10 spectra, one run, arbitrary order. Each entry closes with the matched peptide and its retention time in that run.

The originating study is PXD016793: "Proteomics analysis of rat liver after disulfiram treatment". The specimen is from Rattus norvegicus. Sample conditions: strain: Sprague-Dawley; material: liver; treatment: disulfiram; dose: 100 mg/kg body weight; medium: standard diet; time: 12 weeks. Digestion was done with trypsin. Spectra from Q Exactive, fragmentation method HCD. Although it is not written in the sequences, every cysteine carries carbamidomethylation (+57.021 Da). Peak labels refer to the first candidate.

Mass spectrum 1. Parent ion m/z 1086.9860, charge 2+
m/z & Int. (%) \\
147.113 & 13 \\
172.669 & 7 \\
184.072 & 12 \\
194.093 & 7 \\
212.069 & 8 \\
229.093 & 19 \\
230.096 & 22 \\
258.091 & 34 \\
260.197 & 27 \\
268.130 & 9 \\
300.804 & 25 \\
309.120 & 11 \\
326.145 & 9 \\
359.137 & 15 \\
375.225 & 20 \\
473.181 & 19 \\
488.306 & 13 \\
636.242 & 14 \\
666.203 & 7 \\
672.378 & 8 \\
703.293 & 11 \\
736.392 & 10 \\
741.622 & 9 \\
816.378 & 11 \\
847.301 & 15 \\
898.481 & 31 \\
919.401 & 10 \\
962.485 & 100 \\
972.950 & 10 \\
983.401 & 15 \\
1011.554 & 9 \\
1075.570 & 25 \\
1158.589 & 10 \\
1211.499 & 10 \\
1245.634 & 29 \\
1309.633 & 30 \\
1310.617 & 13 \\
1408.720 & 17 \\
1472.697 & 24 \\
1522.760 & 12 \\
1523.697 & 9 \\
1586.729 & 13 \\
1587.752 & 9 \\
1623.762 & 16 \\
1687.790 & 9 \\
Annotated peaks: y1 (147.113), y2 (260.197), y3 (375.225), y4 (488.306), y6 (736.392), y8 (962.485), y9 (1075.570), y11 (1309.633), y12 (1472.697), y13 (1586.729), y14 (1687.790), y16²⁺ (972.950), b2 (229.093), b3 (326.145), y11-CH4SO (1245.634), b2-NH3 (212.069), b3-NH3 (309.120), b7-NH3 (847.301), PC-CO internal (230.096), PC internal (258.091), PCT internal (359.137), NPCT internal (473.181), PCTNY internal (636.242), PETM(+15.99)ID internal (703.293)
Top hit: NNPCTNYSM(+15.99)LPETM(+15.99)IDLK - 0.99
Recorded at 99.1 min

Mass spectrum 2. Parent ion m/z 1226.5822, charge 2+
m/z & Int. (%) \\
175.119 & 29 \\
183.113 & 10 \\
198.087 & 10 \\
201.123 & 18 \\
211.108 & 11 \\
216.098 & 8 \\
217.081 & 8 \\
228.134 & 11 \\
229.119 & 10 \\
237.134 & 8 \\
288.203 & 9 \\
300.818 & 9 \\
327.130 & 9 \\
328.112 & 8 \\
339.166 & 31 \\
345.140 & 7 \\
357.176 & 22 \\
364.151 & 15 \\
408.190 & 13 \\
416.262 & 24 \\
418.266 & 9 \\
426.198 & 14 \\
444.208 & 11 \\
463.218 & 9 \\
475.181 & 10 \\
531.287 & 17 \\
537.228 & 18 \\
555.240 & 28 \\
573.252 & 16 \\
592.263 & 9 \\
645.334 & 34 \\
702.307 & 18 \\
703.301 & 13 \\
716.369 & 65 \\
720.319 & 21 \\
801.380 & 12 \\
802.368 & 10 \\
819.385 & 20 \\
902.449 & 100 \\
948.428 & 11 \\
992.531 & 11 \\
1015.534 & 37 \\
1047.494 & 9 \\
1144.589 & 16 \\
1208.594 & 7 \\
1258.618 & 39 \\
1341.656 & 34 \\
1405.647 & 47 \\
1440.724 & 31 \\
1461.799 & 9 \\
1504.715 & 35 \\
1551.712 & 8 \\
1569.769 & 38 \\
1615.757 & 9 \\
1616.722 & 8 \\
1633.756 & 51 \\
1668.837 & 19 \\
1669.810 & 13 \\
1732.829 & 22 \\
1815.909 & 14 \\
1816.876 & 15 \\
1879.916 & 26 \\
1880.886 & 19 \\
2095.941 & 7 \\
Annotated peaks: y1 (175.119), y2 (288.203), y3 (416.262), y4 (531.287), y5 (645.334), y6 (716.369), y7 (902.449), y8 (1015.534), y9 (1144.589), y10 (1258.618), y11 (1405.647), y12 (1504.715), y13 (1633.756), y14 (1732.829), y15 (1879.916), y17 (2095.941), b2 (229.119), b3 (357.176), b4 (444.208), b5 (573.252), b6 (720.319), b7 (819.385), b8 (948.428), b9 (1047.494), y11-CH4SO (1341.656), y12-CH4SO (1440.724), y13-CH4SO (1569.769), y13-H2O (1615.757), y13-NH3 (1616.722), y14-CH4SO (1668.837), y15-CH4SO (1815.909), b2-H2O (211.108), b3-H2O (339.166), b4-H2O (426.198), b5-H2O (555.240), b6-H2O (702.307), b6-NH3 (703.301), b7-H2O (801.380), b7-NH3 (802.368), a2 (201.123), QS-H2O internal (198.087), QS internal (216.098), SE internal (217.081), VQ internal (228.134), QSE-H2O internal (327.130), QSE internal (345.140), SEF internal (364.151), SEFV internal (463.218)
Top hit: EVQSEFVEVM(+15.99)NEIWANDQIR - 0.99
Recorded at 134.1 min

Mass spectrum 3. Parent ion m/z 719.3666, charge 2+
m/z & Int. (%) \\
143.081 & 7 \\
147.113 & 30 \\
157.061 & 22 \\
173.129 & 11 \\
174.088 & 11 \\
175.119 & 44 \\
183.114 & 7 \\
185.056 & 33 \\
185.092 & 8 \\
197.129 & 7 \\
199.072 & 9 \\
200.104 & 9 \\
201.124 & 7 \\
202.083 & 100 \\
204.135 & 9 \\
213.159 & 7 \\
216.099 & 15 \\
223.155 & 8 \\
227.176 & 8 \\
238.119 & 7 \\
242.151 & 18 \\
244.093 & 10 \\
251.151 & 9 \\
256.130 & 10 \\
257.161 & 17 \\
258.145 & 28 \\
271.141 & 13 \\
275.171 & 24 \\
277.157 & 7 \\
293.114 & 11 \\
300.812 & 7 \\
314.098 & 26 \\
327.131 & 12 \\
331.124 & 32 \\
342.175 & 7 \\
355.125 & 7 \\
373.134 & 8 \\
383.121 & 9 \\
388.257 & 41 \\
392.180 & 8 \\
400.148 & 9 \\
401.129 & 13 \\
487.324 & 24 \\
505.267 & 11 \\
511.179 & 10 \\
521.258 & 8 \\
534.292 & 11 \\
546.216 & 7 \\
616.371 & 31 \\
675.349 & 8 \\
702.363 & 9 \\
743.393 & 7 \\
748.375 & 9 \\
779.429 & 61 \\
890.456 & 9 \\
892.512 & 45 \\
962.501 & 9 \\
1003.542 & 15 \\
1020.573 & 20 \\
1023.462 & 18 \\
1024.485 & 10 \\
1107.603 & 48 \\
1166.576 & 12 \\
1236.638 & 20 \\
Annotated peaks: y1 (147.113), y2 (275.171), y3 (388.257), y4 (487.324), y5 (616.371), y6 (779.429), y7 (892.512), y8 (1020.573), y9 (1107.603), y10 (1236.638), b2 (202.083), b3 (331.124), b5 (546.216), y2-H2O (257.161), y2-NH3 (258.145), y8-NH3 (1003.542), b2-NH3 (185.056), b3-NH3 (314.098), b4-H2O (400.148), b4-NH3 (401.129), a2 (174.088), VL internal (213.159), SQ internal (216.099), QL internal (242.151), NE internal (244.093), LY internal (277.157), YE internal (293.114), YEV internal (392.180), LYEV internal (505.267)
Top hit: SNESQLYEVLQK - 0.99
Recorded at 89.8 min

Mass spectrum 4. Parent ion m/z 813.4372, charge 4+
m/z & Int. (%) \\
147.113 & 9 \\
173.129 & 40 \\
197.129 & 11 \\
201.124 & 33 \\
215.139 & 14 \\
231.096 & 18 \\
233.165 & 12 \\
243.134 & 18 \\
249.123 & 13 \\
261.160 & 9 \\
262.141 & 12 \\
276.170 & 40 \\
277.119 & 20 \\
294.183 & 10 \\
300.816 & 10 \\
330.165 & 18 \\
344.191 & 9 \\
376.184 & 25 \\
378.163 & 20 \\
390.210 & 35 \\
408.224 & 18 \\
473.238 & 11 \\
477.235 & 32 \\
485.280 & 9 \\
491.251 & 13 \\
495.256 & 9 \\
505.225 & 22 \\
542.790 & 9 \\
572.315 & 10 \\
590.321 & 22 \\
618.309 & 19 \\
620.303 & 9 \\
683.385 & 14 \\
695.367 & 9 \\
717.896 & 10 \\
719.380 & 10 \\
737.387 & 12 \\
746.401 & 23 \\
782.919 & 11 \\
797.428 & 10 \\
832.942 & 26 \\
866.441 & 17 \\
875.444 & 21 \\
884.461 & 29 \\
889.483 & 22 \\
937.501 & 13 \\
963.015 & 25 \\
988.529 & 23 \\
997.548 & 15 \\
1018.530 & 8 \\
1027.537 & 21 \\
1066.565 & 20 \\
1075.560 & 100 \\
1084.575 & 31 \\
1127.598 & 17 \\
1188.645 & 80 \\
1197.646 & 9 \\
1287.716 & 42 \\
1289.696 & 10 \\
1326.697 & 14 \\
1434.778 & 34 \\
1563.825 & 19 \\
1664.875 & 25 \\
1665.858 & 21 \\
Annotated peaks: y1 (147.113), y2 (262.141), y3 (376.184), y4 (505.225), y5 (618.309), y6 (746.401), y7 (875.444), y8 (988.529), y9 (1075.560), y10 (1188.645), y11 (1287.716), y12 (1434.778), y12²⁺ (717.896), y13 (1563.825), y14 (1664.875), y14²⁺ (832.942), y15²⁺ (889.483), y16²⁺ (963.015), y17²⁺ (1027.537), y19²⁺ (1127.598), b2 (276.170), b3 (390.210), b6 (683.385), b7 (797.428), b8 (884.461), b9 (997.548), b10 (1084.575), b10²⁺ (542.790), b11 (1197.646), b12 (1326.697), b13²⁺ (737.387), y17-H2O²⁺ (1018.530), b8-H2O (866.441), b10-H2O (1066.565), b11-H2O²⁺ (590.321), SL-CO internal (173.129), PV internal (197.129), SL internal (201.124), LT internal (215.139), TE internal (231.096), FL-CO internal (233.165), LE internal (243.134), EF-CO internal (249.123), FL internal (261.160), EF internal (277.119), PPV internal (294.183), SLE internal (330.165), TEF internal (378.163), NPPV internal (408.224), SLEF internal (477.235), EFLT internal (491.251), PPVNS internal (495.256)
Top hit: FKNPPVNSLSLEFLTEFVISLEKLENDK - 0.99
Recorded at 136.4 min

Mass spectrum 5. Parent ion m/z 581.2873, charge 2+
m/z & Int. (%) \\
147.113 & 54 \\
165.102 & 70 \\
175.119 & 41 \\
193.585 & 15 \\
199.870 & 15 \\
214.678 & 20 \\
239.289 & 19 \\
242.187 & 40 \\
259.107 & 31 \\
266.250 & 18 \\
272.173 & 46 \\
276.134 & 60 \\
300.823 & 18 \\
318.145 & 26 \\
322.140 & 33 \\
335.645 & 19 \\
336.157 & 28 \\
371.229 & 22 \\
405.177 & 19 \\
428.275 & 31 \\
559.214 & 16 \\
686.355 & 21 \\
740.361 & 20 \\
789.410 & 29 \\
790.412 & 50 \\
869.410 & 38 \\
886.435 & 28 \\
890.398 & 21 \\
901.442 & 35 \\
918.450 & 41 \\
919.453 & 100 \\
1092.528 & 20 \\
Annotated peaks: y1 (175.119), y2 (272.173), y3 (428.275), y5 (686.355), y7 (886.435), b2 (276.134), b3 (405.177), b7 (890.398), y6-NH3 (740.361), y7-NH3 (869.410), b2-NH3 (259.107)
Top hit: FQEAEERPR - 0.99
Recorded at 28.7 min

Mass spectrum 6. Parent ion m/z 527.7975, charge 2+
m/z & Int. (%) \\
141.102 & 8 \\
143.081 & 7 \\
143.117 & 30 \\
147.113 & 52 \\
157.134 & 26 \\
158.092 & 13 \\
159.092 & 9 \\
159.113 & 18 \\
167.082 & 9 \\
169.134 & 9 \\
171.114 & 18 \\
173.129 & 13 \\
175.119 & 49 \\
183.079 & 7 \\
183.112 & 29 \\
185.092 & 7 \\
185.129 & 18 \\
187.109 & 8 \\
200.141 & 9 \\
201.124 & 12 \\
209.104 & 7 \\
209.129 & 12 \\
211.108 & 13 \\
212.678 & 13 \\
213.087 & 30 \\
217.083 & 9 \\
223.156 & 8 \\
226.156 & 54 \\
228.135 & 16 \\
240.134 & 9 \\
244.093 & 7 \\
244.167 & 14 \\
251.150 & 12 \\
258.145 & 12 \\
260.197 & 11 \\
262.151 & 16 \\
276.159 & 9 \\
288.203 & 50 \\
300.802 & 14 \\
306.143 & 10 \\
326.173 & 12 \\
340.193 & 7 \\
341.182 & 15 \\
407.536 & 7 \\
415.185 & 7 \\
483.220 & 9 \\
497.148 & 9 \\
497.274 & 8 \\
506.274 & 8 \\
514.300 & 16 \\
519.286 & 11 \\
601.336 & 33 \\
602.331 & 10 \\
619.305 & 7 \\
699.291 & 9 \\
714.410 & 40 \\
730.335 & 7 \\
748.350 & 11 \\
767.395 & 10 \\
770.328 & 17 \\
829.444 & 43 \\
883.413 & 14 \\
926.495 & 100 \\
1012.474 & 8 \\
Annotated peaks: y1 (175.119), y2 (288.203), y4 (514.300), y5 (601.336), y6 (714.410), y7 (829.444), y8 (926.495), b2 (226.156), b3 (341.182), b7 (767.395), y1-NH3 (158.092), y4-NH3 (497.274), b2-NH3 (209.129), b5-H2O²⁺ (262.151), prec-NH3²⁺ (519.286), SP-H2O internal (167.082), LS-CO internal (173.129), LS-H2O internal (183.112), SP internal (185.092), LS internal (201.124), PD internal (213.087), PDL internal (326.173)
Top hit: KPDLSPELR - 0.99
Recorded at 51.9 min

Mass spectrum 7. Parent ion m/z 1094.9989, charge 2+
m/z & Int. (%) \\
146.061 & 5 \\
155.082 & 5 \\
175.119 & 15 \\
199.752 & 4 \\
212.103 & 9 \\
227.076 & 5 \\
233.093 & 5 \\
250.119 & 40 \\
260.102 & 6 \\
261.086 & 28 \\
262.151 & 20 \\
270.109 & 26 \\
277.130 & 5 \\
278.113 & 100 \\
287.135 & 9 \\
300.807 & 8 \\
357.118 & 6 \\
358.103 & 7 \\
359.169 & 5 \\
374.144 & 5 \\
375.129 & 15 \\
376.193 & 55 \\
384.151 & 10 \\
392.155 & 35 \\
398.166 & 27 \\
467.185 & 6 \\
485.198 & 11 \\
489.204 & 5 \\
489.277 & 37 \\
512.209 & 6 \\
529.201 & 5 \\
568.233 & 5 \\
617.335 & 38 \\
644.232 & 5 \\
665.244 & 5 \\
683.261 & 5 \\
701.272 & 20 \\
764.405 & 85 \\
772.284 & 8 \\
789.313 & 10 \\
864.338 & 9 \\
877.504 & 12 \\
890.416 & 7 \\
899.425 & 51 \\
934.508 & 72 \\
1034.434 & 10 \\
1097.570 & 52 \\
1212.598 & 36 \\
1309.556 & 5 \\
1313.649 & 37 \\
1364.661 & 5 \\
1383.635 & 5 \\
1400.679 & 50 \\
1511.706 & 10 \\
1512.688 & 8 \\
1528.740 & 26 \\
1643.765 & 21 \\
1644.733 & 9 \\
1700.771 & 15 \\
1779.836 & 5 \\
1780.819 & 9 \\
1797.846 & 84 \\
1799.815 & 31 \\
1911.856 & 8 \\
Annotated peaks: y1 (175.119), y2 (262.151), y3 (376.193), y4 (489.277), y5 (617.335), y6 (764.405), y8 (934.508), y9 (1097.570), y10 (1212.598), y11 (1313.649), y12 (1400.679), y13 (1528.740), y14 (1643.765), y15 (1700.771), y16 (1797.846), y16²⁺ (899.425), b2 (278.113), b3 (392.155), b4 (489.204), b7 (789.313), y3-NH3 (359.169), y13-NH3 (1511.706), y16-H2O (1779.836), y16-NH3 (1780.819), y16-H2O²⁺ (890.416), b2-H2O (260.102), b2-NH3 (261.086), b3-H2O (374.144), b3-NH3 (375.129), b5-NH3 (529.201), b6-NH3 (644.232), b7-NH3 (772.284), a2 (250.119), PG internal (155.082), NP internal (212.103), PGD internal (270.109), NPGD internal (384.151), PGDQ internal (398.166), PGDQS internal (485.198)
Top hit: NYNPGDQSTDYGIFQINSR - 0.99
Recorded at 105.5 min

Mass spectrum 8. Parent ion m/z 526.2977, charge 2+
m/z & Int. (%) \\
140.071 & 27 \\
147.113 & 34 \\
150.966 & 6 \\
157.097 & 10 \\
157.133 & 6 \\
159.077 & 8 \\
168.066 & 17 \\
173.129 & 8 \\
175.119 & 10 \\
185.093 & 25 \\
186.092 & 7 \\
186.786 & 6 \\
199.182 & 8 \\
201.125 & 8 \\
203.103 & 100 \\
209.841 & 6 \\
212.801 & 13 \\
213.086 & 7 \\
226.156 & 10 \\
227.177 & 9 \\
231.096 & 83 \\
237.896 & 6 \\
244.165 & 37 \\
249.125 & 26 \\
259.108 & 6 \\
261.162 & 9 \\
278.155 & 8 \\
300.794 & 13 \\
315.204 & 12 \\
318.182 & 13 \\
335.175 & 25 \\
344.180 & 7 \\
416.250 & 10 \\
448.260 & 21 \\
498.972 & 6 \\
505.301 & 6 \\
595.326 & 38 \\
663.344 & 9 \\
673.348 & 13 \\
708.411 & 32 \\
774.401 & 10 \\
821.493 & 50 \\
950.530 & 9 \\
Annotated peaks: y1 (147.113), y2 (278.155), y3 (335.175), y4 (448.260), y5 (595.326), y6 (708.411), y7 (821.493), y8 (950.530), b2 (231.096), b3 (344.180), b2-H2O (213.086), a2 (203.103), LL-CO internal (199.182), LL internal (227.177), FLG internal (318.182)
Top hit: TELLFLGMK - 0.99
Recorded at 121.3 min

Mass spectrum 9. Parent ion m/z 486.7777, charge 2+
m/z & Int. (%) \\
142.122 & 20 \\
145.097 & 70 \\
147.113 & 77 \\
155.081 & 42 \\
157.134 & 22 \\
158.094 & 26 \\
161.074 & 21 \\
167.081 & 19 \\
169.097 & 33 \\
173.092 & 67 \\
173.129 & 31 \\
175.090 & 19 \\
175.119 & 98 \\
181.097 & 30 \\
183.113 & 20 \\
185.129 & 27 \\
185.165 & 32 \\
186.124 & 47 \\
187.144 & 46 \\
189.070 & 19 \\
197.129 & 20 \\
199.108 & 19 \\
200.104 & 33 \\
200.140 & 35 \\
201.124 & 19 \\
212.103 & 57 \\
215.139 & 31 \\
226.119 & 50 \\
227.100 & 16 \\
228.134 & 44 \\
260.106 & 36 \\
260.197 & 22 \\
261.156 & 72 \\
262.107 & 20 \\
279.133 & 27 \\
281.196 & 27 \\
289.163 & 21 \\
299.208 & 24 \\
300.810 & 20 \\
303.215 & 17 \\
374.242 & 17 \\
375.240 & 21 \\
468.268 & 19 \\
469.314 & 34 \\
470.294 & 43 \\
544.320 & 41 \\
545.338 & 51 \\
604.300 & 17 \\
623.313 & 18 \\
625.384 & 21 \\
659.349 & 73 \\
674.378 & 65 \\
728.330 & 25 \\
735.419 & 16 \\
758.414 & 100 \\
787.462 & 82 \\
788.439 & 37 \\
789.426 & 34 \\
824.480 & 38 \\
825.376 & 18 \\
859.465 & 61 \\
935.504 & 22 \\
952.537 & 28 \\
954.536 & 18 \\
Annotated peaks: y1 (175.119), y5 (544.320), y6 (659.349), y7 (758.414), y8 (859.465), b2 (215.139), y1-NH3 (158.094), b2-H2O (197.129), a2 (187.144)
Top hit: LTVDNAIAR - 0.99
Recorded at 61.8 min

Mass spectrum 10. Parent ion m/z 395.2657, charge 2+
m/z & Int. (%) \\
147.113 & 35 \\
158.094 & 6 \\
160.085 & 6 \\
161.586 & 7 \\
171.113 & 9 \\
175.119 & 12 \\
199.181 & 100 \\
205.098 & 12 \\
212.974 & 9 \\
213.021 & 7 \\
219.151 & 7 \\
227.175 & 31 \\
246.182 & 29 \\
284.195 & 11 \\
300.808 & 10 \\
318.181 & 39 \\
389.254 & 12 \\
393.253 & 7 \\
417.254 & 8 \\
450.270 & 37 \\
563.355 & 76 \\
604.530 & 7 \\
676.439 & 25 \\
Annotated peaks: y1 (147.113), y2 (246.182), y3 (393.253), y4 (450.270), y5 (563.355), y6 (676.439), b2 (227.175), a2 (199.181), IG internal (171.113), GF internal (205.098), LIG internal (284.195), IGF internal (318.181)
Top hit: LLIGFVK - 0.99
Recorded at 103.2 min